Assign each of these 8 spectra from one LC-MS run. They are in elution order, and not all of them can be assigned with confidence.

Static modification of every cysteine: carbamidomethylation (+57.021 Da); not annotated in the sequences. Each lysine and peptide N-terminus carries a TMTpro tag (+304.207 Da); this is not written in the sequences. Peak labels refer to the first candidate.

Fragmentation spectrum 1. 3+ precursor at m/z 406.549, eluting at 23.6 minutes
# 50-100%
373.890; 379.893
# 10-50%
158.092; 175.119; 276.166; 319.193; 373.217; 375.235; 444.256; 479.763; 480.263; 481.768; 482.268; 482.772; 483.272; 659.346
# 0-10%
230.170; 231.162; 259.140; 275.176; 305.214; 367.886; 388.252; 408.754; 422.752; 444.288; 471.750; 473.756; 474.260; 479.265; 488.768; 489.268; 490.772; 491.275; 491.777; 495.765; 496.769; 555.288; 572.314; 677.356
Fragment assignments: 158.09: y1-NH3, 175.12: y1, 231.16: b1^2, 259.14: y2-NH3, 276.17: y2, 305.21: cleaved tag, 373.22: b4-H3PO4^2, 373.89: parent-H3PO4^3, 375.24: y3, 422.75: b5-H3PO4^2, 444.26: y4-H3PO4, 572.31: y5-H3PO4, 659.35: y6-H3PO4
Candidates:
1. RSQS[Phospho]VTR (strong, 95%)
Chemical formula: C40[13C]7H86N15[15N]2O18P; Bond coverage: 4 of 6; Organism: Homo sapiens

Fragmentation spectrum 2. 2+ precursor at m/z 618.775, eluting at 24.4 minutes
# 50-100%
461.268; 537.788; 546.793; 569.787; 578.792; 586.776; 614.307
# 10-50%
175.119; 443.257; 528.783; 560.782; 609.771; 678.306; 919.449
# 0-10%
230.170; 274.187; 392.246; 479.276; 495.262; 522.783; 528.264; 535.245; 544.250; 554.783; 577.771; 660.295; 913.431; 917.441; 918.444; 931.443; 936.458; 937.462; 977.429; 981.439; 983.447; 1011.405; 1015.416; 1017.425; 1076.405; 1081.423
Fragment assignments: 175.12: y1, 274.19: y2, 392.25: b1, 461.27: b2-H3PO4, 569.79: parent-H3PO4^2, 586.78: parent-CH4SO^2, 609.77: parent-H2O^2, 614.31: y5-CH4SO, 678.31: y5
Candidates:
1. SS[Phospho]PCM[Oxidation]VR (very strong, 99%)
Chemical formula: C40[13C]7H83N12[15N]2O18PS2; Bond coverage: 4 of 6; Organism: Homo sapiens

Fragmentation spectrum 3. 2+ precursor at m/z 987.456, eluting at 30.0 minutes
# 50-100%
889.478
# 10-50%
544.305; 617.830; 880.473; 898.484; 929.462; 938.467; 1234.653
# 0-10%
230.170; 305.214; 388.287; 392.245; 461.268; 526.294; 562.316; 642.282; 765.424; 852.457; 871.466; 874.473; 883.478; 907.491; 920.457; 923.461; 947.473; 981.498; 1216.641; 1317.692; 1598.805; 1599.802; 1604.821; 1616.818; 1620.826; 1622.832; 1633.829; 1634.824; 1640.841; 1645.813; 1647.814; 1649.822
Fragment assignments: 305.21: cleaved tag, 392.25: b1, 461.27: b2-H3PO4, 617.83: y8^2, 642.28: b3-H3PO4, 765.42: y4, 852.46: y5, 938.47: parent-H3PO4^2, 981.50: y6, 1216.64: y8-H2O, 1234.65: y8, 1317.69: y9-H3PO4
Candidates:
1. SS[Phospho]T[Phospho]PRESPCGK (moderate, 80%)
2. S[Phospho]ST[Phospho]PRESPCGK (very weak, 15%)
The fragments leave the site open.

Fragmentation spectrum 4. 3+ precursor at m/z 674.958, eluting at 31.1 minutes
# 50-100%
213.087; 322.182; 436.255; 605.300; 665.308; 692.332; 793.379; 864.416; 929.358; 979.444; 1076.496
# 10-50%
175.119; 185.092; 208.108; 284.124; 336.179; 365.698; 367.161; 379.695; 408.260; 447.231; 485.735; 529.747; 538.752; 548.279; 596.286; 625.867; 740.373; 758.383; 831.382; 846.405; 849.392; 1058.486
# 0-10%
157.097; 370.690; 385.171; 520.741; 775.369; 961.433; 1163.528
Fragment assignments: 157.10: int. PS-CO, 175.12: y1, 185.09: int. PS, 213.09: int. PD, 284.12: int. PDA, 385.17: int. PDAT, 408.26: a1, 436.26: b1, 447.23: y4, 529.75: y11-H2O^2, 538.75: y11^2, 548.28: y5, 596.29: b2, 605.30: y6, 665.31: b3-H3PO4, 692.33: y7, 775.37: y8-H2O, 793.38: y8, 846.41: y9-H2O, 849.39: b5-H3PO4, 864.42: y9, 929.36: b5-H2O, 961.43: y10-H2O, 979.44: y10, 1058.49: y11-H2O, 1076.50: y11, 1163.53: y12
Candidates:
1. MCS[Phospho]PSPDATSGTGSQR (very strong, 99%)
Chemical formula: C70[13C]7H129N22[15N]2O33PS2; Bond coverage: 12 of 15; Organism: Homo sapiens

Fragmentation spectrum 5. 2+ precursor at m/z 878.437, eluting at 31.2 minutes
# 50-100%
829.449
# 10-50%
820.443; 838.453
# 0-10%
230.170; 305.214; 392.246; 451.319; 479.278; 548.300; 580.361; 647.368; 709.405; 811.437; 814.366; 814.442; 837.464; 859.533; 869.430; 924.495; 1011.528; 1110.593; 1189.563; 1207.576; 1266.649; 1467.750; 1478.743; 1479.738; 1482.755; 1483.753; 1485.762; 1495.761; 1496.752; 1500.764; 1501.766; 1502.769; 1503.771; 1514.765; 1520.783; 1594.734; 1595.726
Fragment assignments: 305.21: cleaved tag, 392.25: b1, 451.32: y1, 479.28: b2, 548.30: b3-H3PO4, 580.36: y2, 647.37: b4-H3PO4, 709.41: y3, 814.37: b5-H2O, 820.44: y4-NH3, 829.45: parent-H3PO4^2, 837.46: y4, 869.43: parent-H2O^2, 924.50: y5, 1011.53: y6, 1110.59: y7, 1207.58: b9-H3PO4, 1266.65: y9-H3PO4
Candidates:
1. SSS[Phospho]VSSQEEK (very strong, 98%)
Chemical formula: C57[13C]14H121N14[15N]4O30P; Bond coverage: 9 of 9; Organism: Homo sapiens

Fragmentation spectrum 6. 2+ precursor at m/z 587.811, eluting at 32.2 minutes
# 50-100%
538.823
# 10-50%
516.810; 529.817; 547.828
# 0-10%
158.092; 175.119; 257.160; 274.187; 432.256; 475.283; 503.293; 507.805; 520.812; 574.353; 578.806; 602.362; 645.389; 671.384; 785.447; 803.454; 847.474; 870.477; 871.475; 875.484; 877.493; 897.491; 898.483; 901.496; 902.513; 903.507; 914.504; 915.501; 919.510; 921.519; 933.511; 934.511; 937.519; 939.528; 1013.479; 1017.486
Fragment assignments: 158.09: y1-NH3, 175.12: y1, 257.16: y2-NH3, 274.19: y2, 432.26: y4, 475.28: b2-H3PO4, 503.29: y5, 538.82: parent-H3PO4^2, 574.35: b3-H3PO4, 578.81: parent-H2O^2, 602.36: y6, 645.39: b4-H3PO4, 671.38: y7-H3PO4, 803.45: b6-H3PO4
Candidates:
1. TS[Phospho]VAGTVR (moderate, 80%)
2. T[Phospho]SVAGTVR (very weak, 20%)
The fragments leave the site open.
Organism: Homo sapiens

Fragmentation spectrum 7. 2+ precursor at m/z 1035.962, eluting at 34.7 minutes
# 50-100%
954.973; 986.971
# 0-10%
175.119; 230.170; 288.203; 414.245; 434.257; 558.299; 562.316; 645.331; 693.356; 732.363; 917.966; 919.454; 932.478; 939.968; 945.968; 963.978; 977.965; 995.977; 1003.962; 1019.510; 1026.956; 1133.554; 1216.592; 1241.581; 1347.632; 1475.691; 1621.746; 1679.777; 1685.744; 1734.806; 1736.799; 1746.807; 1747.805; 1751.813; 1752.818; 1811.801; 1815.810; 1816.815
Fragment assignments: 175.12: y1, 288.20: y2, 414.25: y4-H3PO4, 434.26: b1, 558.30: y6-H3PO4, 562.32: b2, 645.33: y7-H3PO4, 693.36: b3, 732.36: y8-H3PO4, 932.48: y10-H3PO4, 986.97: parent-H3PO4^2, 1003.96: parent-CH4SO^2, 1019.51: y11-H3PO4, 1026.96: parent-H2O^2, 1133.55: y12-H3PO4, 1241.58: b8, 1685.74: b14-H3PO4
Candidates:
1. EQMM[Oxidation]NSSISSGSGS[Phospho]LR (moderate, 80%)
2. EQMM[Oxidation]NSSISSGS[Phospho]GSLR (very weak, 15%)
The fragments leave the site open.
Organism: Homo sapiens

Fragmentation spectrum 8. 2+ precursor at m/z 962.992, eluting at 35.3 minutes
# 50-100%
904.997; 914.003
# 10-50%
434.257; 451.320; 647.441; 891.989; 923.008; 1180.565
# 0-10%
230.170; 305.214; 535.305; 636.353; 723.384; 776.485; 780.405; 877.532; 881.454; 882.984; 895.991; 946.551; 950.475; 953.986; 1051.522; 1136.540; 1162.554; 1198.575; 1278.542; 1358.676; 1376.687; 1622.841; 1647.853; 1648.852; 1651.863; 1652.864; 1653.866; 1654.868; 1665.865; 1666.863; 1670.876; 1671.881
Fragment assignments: 305.21: cleaved tag, 434.26: b1, 451.32: y1, 535.31: b2, 636.35: b3, 647.44: y3, 723.38: b4, 776.49: y4, 780.41: b5, 877.53: y5, 881.45: b6, 914.00: parent-H3PO4^2, 946.55: y6-H3PO4, 950.48: b7-H3PO4, 953.99: parent-H2O^2, 1051.52: b8-H3PO4, 1180.57: b9-H3PO4, 1278.54: b9, 1376.69: b11-H3PO4
Candidates:
1. ETTSGTS[Phospho]TEPVK (strong, 95%)
Chemical formula: C66[13C]14H136N15[15N]4O32P; Bond coverage: 10 of 11; Organism: Homo sapiens

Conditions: The sample is from Homo sapiens. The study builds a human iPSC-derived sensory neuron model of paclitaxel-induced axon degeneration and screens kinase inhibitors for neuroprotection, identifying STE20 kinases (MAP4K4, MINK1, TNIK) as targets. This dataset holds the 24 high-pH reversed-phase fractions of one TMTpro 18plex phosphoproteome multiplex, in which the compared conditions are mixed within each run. Recorded for this sample: run type: fraction series; extract: Fe-NTA phosphopeptide enrichment; fraction: 21. Digestion: trypsin. Fragment spectra were generated by HCD and measured on Orbitrap Ascend.